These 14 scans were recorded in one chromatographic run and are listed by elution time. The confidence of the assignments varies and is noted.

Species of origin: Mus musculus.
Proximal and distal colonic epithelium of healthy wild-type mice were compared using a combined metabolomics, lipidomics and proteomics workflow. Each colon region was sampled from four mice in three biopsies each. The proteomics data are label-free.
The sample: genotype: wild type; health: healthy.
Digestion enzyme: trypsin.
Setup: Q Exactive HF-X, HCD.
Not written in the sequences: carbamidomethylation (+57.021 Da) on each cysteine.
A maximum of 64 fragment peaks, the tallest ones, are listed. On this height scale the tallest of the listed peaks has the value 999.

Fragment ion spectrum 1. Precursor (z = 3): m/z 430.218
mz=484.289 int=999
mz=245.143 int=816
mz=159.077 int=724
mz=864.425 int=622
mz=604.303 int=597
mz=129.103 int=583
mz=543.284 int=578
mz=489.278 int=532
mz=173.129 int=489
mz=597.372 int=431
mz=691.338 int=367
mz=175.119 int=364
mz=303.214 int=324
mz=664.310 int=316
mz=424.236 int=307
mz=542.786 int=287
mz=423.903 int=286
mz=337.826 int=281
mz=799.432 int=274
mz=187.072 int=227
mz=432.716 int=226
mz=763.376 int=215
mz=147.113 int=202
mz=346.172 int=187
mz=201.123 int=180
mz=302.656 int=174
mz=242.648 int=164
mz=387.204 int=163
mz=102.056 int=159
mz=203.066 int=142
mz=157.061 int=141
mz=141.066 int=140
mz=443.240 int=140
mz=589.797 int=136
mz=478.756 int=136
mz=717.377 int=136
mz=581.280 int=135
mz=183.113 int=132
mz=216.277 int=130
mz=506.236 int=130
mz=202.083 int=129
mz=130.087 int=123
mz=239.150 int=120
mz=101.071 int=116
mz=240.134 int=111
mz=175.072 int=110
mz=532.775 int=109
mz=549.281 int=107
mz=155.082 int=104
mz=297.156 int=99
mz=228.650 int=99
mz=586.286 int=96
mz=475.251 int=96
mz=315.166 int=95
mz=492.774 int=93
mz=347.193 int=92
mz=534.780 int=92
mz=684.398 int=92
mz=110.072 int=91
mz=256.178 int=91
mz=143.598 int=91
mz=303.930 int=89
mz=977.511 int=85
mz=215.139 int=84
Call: DAQEKLEQAEK 99%
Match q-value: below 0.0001 | Taxon: Mus musculus
Assigned peaks: 147.113 = y1+, 347.193 = y3+, 475.251 = y4+, 604.303 = y5+, 302.656 = y5++, 717.377 = y6+, 187.072 = b2+, 129.103 = y1-H2O+, 130.087 = y1-NH3+, 586.286 = y5-H2O+, 478.756 = y8-H2O++, 542.786 = y9-H2O++, 543.284 = y9-NH3++, 159.077 = a2+, 101.071 = imm(Q), 102.056 = imm(E)

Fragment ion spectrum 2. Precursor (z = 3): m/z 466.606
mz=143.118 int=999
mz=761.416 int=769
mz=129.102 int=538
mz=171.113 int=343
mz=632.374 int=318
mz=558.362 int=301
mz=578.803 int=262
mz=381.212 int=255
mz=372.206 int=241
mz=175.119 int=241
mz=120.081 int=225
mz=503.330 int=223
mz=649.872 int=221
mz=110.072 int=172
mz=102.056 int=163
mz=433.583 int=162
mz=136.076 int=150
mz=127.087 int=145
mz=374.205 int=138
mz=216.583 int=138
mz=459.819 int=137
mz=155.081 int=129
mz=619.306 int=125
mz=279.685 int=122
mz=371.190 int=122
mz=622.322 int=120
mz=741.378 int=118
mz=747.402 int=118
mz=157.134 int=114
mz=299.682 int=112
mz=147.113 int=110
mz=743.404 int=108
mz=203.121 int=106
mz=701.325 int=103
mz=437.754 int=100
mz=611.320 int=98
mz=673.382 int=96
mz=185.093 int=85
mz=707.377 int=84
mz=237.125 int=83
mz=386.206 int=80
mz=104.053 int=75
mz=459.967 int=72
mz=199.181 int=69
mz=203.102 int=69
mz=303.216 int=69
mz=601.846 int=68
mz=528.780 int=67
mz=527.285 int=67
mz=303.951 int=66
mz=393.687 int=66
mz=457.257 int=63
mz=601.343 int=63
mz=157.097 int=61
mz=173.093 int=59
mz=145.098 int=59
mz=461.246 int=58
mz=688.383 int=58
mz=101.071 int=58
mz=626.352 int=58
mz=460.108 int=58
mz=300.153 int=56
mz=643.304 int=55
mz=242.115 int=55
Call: VPSKDVVDPSKVK 90%
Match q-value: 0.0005 | Taxon: Mus musculus
Assigned peaks: 147.113 = y1+, 558.362 = y5+, 279.685 = y5++, 673.382 = y6+, 601.343 = y11++, 649.872 = y12++, 433.583 = y12+++, 527.285 = b5+, 626.352 = b6+, 129.102 = y1-H2O+, 601.846 = y11++ 13C

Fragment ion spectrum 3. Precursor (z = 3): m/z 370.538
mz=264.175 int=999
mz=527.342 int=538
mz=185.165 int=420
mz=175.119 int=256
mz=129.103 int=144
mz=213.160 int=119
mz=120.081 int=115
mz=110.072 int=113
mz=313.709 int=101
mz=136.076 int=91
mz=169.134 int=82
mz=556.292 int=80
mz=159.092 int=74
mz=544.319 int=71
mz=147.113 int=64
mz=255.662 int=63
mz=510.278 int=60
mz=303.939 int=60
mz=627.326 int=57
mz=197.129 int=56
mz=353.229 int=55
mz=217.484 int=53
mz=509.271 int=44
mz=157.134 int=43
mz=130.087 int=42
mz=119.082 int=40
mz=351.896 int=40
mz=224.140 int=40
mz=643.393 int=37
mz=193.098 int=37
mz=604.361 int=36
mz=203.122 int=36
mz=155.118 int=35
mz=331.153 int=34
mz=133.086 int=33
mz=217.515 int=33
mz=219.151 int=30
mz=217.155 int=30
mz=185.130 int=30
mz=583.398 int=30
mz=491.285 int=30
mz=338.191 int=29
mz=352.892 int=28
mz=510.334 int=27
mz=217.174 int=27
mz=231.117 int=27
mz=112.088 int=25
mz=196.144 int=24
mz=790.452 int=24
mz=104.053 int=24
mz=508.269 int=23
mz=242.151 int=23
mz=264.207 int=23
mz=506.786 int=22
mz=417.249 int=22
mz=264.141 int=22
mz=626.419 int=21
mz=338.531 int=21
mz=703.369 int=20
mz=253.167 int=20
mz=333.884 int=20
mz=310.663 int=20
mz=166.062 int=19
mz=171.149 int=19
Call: VGYWLSEKK 90%
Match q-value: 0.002 | Taxon: Mus musculus
Assigned peaks: 147.113 = y1+, 491.285 = y4+, 604.361 = y5+, 790.452 = y6+, 130.087 = y1-NH3+, 129.103 = a2+, 136.076 = imm(Y), 159.092 = imm(W)

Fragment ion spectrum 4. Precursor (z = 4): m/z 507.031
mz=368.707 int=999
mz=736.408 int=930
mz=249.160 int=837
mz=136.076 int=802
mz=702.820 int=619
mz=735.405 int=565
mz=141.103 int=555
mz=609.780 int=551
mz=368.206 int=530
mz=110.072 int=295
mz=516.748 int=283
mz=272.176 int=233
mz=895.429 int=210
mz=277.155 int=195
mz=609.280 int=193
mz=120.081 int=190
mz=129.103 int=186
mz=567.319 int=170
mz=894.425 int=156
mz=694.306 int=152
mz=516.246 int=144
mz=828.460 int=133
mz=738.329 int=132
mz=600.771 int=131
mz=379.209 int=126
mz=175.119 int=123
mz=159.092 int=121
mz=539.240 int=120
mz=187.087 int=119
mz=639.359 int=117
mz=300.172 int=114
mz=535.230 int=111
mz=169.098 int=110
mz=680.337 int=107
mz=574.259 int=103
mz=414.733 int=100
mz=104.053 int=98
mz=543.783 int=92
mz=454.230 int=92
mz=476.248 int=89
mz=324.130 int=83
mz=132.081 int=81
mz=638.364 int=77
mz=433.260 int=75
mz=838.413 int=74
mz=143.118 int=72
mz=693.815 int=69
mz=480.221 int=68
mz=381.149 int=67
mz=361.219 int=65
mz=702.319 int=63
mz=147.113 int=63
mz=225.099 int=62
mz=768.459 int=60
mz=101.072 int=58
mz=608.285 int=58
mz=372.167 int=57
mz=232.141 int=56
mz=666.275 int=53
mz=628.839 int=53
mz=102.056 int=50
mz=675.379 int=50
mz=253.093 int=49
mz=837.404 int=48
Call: LKTSPIEGLSGNPADLEKR 60%
Assigned peaks: 175.119 = y1+, 828.460 = y7+, 414.733 = y7++, 543.783 = y10++, 628.839 = y12++, 102.056 = imm(E)
Likely co-fragmented peptide: LWADHGVQACFGR [z=3] - 232.141 = y2+, 300.172 = b2+, 379.209 = y3+, 539.240 = y4+, 837.404 = y7+, 894.425 = y8+

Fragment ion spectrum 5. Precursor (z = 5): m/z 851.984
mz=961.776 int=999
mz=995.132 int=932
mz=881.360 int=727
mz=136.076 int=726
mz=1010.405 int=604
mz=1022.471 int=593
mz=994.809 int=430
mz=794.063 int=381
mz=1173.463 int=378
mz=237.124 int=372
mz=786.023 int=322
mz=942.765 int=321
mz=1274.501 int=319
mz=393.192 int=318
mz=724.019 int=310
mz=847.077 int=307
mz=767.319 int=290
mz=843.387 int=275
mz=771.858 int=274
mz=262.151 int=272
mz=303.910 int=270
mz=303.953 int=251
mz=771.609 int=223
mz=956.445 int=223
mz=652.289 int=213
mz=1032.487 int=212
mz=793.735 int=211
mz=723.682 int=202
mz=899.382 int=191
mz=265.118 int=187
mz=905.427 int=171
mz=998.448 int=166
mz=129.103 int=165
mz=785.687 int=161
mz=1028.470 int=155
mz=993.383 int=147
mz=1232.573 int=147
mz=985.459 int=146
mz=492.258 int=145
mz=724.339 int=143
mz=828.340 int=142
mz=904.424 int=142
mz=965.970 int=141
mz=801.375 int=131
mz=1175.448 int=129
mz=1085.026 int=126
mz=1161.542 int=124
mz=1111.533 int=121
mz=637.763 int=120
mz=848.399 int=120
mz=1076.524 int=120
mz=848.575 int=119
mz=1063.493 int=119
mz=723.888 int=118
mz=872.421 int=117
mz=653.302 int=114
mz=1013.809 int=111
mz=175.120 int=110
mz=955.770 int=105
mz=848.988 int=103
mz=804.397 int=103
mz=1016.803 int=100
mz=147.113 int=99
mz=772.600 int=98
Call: TRHPEMLLRPENCPAQHTPICGDDGVTYENDCVMSR 90%
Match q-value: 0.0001 | Taxon: Mus musculus
Assigned peaks: 175.120 = y1+, 262.151 = y2+, 393.192 = y3+, 652.289 = y5+, 767.319 = y6+, 881.360 = y7+, 1010.405 = y8+, 1173.463 = y9+, 1274.501 = y10+, 637.763 = y10++, 965.970 = b16++, 1085.026 = b18++, 723.682 = b18+++, 793.735 = b20+++, 847.077 = b21+++, 904.424 = b23+++, 942.765 = b24+++, 961.776 = b25+++, 994.809 = b26+++, 1028.470 = b27+++, 993.383 = y8-NH3+, 848.399 = b7-NH3+, 1076.524 = b18-NH3++, 848.575 = precursor-NH3^5, 237.124 = internal TY-CO, 265.118 = internal TY, 136.076 = imm(Y), 724.019 = b18+++ 13C, 794.063 = b20+++ 13C

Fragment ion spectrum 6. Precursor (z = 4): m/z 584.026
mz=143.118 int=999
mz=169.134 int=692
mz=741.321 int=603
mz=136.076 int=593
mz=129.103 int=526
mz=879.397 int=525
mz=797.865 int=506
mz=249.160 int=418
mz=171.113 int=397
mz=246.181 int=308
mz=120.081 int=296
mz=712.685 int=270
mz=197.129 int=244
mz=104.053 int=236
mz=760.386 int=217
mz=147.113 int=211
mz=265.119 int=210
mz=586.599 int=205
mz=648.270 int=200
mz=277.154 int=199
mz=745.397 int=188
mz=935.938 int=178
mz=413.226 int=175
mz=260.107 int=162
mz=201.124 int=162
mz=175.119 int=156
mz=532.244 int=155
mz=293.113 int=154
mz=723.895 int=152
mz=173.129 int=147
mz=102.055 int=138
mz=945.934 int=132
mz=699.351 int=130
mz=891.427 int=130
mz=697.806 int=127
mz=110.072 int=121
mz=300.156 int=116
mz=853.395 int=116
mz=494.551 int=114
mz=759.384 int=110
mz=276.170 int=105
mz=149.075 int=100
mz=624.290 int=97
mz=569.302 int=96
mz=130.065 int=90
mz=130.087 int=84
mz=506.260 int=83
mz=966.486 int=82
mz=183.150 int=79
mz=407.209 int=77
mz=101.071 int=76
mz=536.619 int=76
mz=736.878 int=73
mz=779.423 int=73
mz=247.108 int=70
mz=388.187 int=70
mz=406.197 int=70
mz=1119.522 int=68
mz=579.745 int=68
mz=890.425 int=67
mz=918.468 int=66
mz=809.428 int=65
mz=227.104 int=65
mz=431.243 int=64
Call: GLEYLYLSVHDEDRDDHTR 99%
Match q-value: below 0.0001 | Taxon: Mus musculus
Assigned peaks: 175.119 = y1+, 276.170 = y2+, 413.226 = y3+, 579.745 = y9++, 648.270 = y10++, 697.806 = y11++, 741.321 = y12++, 494.551 = y12+++, 797.865 = y13++, 532.244 = y13+++, 879.397 = y14++, 586.599 = y14+++, 935.938 = y15++, 624.290 = y15+++, 171.113 = b2+, 300.156 = b3+, 143.118 = a2+, 173.129 = internal LS-CO, 201.124 = internal LS, 249.160 = internal YL-CO, 265.119 = internal EY-CO, 277.154 = internal YL, 293.113 = internal EY, 388.187 = internal LEY-H2O, 406.197 = internal LEY, 102.055 = imm(E), 110.072 = imm(H), 136.076 = imm(Y)

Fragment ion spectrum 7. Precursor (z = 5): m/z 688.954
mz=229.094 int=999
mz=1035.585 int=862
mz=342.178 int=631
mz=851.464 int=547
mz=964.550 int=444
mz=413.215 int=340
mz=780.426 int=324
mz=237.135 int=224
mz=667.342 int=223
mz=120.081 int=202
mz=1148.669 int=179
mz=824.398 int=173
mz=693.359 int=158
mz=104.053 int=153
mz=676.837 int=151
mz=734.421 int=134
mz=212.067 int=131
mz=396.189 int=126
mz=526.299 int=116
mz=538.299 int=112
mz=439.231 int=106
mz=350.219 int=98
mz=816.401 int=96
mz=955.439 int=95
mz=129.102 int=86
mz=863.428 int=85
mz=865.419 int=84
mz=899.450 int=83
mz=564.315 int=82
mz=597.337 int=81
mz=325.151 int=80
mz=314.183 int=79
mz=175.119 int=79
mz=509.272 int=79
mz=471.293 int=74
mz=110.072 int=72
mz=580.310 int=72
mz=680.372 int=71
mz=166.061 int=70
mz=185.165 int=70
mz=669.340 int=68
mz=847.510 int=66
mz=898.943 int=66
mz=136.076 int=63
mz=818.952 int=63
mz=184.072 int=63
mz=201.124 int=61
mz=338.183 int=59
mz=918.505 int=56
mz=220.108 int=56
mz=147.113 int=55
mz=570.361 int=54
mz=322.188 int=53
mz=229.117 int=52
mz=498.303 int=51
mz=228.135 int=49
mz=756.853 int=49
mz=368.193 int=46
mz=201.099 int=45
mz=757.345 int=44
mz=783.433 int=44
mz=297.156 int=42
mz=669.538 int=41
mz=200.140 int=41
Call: VHLVGIDIFTGKKYEDICPSTHNMDVPNIK 90%
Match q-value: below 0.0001
Assigned peaks: 147.113 = y1+, 471.293 = y4+, 570.361 = y5+, 676.837 = y12++, 756.853 = y13++, 816.401 = y21+++, 865.419 = y22+++, 237.135 = b2+, 350.219 = b3+, 734.421 = b7+, 847.510 = b8+, 129.102 = y1-H2O+, 104.053 = imm(M), 110.072 = imm(H), 120.081 = imm(F), 136.076 = imm(Y)
Likely co-fragmented peptide: NNIALALEVTYR [z=2] - 175.119 = y1+, 229.094 = b2+, 338.183 = y2+, 342.178 = b3+, 413.215 = b4+, 439.231 = y3+, 526.299 = b5+, 538.299 = y4+, 597.337 = b6+, 667.342 = y5+, 780.426 = y6+, 851.464 = y7+, 964.550 = y8+, 1035.585 = y9+, 1148.669 = y10+

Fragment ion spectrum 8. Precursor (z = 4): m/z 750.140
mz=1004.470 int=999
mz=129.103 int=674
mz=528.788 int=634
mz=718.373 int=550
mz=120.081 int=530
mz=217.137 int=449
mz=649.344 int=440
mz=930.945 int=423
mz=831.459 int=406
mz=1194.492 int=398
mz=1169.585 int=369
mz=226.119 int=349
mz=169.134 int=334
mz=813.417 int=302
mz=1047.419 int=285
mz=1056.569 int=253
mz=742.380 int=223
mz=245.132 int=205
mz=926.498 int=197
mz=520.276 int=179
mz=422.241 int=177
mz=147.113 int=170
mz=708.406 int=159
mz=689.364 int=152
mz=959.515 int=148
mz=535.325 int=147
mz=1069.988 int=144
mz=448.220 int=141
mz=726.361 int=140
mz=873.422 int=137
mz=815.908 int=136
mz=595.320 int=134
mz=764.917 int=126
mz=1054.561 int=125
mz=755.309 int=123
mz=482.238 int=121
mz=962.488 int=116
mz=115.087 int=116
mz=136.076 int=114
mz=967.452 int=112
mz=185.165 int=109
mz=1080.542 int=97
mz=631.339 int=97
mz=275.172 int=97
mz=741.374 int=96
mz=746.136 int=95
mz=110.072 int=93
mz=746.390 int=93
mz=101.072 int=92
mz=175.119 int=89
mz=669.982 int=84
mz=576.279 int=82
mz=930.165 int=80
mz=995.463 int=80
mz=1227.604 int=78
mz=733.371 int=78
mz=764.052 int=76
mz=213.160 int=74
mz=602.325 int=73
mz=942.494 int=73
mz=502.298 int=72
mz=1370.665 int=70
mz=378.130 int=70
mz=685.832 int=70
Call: RVFEMVEALQEHPRDPNQILIGYSR 90%
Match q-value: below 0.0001 | Taxon: Mus musculus
Assigned peaks: 175.119 = y1+, 482.238 = y4+, 595.320 = y5+, 708.406 = y6+, 764.917 = y13++, 962.488 = b8+, 726.361 = b18+++, 764.052 = b19+++, 873.422 = b7-H2O+, 101.072 = imm(Q), 110.072 = imm(H), 120.081 = imm(F), 136.076 = imm(Y)

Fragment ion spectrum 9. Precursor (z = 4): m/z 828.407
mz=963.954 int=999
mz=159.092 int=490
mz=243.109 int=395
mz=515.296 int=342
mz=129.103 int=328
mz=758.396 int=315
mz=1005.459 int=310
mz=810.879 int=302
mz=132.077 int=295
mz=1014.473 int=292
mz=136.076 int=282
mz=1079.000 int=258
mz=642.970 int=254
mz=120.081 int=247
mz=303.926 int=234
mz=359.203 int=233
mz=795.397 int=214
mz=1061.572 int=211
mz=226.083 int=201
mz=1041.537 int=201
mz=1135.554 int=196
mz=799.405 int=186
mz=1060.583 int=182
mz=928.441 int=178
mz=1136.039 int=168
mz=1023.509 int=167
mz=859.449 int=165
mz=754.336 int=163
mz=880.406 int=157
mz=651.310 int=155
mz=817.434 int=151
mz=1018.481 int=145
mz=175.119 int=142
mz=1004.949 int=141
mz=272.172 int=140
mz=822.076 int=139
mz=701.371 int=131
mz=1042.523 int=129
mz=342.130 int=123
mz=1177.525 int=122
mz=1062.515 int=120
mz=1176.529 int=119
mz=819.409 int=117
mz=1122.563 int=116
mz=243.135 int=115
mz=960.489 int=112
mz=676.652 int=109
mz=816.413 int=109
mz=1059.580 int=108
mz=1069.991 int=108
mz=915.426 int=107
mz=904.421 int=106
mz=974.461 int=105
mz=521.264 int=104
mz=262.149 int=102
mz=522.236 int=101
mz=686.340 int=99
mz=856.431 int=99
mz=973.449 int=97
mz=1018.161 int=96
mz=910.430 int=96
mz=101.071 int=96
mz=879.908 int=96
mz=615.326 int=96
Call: NQPGSTLTEILETPATGQQELEHAKDMESR 90%
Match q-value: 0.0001 | Taxon: Mus musculus
Assigned peaks: 175.119 = y1+, 262.149 = y2+, 522.236 = y4+, 973.449 = y8+, 879.908 = y15++, 915.426 = y16++, 963.954 = y17++, 642.970 = y17+++, 1014.473 = y18++, 676.652 = y18+++, 1079.000 = y19++, 1135.554 = y20++, 1023.509 = y28+++, 243.109 = b2+, 799.405 = b8+, 928.441 = b9+, 1041.537 = b10+, 1005.459 = y18-H2O++, 1069.991 = y19-H2O++, 226.083 = b2-NH3+, 910.430 = b9-H2O+, 101.071 = imm(Q), 880.406 = y15++ 13C, 974.461 = y8+ 13C
Likely co-fragmented peptide: KQEVPHDGPMCDLLWSDPEDTTGWGVSPR [z=4] - 272.172 = y2+, 359.203 = y3+, 515.296 = y5+, 701.371 = y6+, 758.396 = y7+, 859.449 = y8+, 960.489 = y9+

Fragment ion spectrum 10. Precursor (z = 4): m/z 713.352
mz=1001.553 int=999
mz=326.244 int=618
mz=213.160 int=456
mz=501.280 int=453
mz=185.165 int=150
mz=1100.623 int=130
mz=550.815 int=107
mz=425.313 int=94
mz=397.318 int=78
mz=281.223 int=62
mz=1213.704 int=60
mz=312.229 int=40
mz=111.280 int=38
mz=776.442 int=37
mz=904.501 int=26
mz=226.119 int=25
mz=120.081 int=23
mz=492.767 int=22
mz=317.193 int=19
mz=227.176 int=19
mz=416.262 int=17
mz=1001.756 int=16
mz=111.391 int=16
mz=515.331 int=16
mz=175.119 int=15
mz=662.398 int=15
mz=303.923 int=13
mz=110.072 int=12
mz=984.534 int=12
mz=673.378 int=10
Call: GAHNGQGLGNAFLSHISACDGIFHLTR 60%
Assigned peaks: 175.119 = y1+, 673.378 = y5+, 110.072 = imm(H), 120.081 = imm(F)

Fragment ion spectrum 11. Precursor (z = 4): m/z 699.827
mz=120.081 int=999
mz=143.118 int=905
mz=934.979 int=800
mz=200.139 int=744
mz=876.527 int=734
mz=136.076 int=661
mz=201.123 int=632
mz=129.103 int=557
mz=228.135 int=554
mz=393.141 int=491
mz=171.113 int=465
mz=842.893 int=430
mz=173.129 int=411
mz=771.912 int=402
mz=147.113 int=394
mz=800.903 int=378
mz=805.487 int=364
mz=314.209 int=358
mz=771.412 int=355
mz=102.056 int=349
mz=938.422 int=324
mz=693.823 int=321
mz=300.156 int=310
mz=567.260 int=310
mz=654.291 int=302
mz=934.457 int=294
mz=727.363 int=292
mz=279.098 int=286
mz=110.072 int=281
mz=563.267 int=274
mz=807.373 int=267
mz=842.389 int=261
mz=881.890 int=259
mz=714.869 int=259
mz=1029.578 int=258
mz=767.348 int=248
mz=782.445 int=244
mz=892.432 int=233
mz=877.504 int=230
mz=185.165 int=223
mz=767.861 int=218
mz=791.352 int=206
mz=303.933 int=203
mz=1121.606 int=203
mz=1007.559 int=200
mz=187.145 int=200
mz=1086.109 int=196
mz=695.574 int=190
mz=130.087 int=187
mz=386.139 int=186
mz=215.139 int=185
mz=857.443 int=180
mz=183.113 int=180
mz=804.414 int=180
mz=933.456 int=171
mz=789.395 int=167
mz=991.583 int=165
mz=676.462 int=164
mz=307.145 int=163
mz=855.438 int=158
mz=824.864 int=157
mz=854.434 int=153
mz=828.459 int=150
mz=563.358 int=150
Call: EGKDKDFTLNDFGFMIFHSPYCK 90%
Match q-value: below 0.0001 | Taxon: Mus musculus
Assigned peaks: 147.113 = y1+, 307.145 = y2+, 567.260 = y4+, 654.291 = y5+, 791.352 = y6+, 938.422 = y7+, 693.823 = y11++, 767.348 = y12++, 824.864 = y13++, 881.890 = y14++, 129.103 = y1-H2O+, 130.087 = y1-NH3+, 102.056 = a1+, 695.574 = precursor-NH3++++, 110.072 = imm(H), 120.081 = imm(F), 136.076 = imm(Y)
Likely co-fragmented peptide: YDNMAELFAVVK [z=2] - 279.098 = b2+, 393.141 = b3+, 563.358 = y5+, 805.487 = y7+, 1007.559 = y9+, 1121.606 = y10+

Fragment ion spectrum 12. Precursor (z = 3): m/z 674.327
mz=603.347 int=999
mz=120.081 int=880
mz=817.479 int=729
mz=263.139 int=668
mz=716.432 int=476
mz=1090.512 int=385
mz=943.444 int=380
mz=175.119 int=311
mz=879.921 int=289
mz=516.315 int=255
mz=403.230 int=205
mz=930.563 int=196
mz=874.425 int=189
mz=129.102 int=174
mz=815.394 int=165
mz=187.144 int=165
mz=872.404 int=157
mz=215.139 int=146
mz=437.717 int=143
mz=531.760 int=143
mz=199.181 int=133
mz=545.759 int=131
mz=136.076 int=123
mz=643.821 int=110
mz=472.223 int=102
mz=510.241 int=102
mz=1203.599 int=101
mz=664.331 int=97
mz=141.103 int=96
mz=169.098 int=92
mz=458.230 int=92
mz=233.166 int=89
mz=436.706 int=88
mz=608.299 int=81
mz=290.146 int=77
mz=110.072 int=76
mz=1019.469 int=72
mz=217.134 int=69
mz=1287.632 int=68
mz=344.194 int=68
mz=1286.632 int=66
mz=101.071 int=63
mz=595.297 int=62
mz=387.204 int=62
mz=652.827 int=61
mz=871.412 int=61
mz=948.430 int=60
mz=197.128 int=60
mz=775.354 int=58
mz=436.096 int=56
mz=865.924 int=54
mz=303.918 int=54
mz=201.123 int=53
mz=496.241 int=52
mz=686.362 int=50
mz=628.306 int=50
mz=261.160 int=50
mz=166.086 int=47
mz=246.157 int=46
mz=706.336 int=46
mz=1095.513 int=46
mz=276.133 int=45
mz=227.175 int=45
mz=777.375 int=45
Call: KDFSSVFQYLREEEPF 90%
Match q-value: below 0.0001 | Taxon: Mus musculus
Assigned peaks: 166.086 = y1+, 263.139 = y2+, 664.331 = b6+, 686.362 = b11++, 815.394 = b13++, 879.921 = b14++, 871.412 = b14-NH3++, 101.071 = imm(Q), 120.081 = imm(F), 136.076 = imm(Y)
Likely co-fragmented peptide: LICCDILDVLDKHLIPAANTGESK [z=4] - 227.175 = b2+, 387.204 = b3+, 706.336 = y7+, 775.354 = b6+, 777.375 = y8+, 874.425 = y9+

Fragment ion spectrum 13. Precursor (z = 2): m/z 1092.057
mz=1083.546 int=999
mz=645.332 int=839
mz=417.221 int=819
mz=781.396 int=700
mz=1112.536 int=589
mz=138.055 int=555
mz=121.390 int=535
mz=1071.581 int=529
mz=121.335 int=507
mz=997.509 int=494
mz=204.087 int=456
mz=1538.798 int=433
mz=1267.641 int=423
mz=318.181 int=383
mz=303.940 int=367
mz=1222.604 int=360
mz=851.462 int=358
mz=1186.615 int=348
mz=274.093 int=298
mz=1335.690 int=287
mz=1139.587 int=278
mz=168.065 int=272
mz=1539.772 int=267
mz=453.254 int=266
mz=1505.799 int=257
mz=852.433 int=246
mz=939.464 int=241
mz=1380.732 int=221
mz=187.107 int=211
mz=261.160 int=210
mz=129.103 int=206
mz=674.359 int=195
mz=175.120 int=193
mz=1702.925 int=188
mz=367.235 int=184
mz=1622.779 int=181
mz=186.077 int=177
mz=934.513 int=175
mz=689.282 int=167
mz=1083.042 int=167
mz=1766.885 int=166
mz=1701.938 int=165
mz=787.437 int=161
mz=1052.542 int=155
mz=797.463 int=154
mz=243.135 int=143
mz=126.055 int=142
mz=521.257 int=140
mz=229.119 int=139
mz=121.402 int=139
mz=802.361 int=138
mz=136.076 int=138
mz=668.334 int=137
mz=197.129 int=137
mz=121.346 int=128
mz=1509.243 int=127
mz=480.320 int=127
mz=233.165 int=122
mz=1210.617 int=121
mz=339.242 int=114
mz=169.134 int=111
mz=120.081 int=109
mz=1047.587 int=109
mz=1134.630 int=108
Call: NRLQQELDDLVVDLDNQR 90%
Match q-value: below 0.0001 | Taxon: Mus musculus
Assigned peaks: 175.120 = y1+, 417.221 = y3+, 645.332 = y5+, 1071.581 = y9+, 1186.615 = y10+, 997.509 = b8+, 1112.536 = b9+, 1538.798 = b13+, 1766.885 = b15+, 1083.546 = precursor-NH3++
Likely co-fragmented peptide: IFGYPVGIIGNNGVLFSESAK [z=2] - 261.160 = b2+, 318.181 = b3+, 521.257 = y5+, 1222.604 = y12+, 1335.690 = y13+, 1505.799 = y15+

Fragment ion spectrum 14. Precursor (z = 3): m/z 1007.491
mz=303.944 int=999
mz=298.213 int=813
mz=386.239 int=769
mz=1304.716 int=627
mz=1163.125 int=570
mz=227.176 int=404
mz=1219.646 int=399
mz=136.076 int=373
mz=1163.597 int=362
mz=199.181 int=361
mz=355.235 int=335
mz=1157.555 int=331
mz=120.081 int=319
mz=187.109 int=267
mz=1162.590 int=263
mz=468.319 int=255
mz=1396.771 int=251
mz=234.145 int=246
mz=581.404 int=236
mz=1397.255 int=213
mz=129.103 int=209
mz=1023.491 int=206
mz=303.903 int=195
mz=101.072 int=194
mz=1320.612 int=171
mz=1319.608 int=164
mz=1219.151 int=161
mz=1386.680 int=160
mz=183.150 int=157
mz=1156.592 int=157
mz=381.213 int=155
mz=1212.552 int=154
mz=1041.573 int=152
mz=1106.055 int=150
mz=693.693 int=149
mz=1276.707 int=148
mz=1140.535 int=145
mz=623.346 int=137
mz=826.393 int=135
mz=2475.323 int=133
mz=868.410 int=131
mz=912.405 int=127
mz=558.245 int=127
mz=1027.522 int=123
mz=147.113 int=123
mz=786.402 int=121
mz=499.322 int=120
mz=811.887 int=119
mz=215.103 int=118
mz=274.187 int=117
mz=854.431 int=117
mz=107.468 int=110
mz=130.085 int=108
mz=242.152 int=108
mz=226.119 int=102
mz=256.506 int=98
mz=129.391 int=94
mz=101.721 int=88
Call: KSCTLYVGNLSFYTTEEQIYELFSK 90%
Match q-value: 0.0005 | Taxon: Mus musculus
Assigned peaks: 147.113 = y1+, 234.145 = y2+, 381.213 = y3+, 623.346 = y5+, 786.402 = y6+, 1156.592 = y9+, 1386.680 = y11+, 1023.491 = b9+, 129.103 = y1-H2O+, 130.085 = y1-NH3+, 101.072 = imm(Q), 120.081 = imm(F), 136.076 = imm(Y)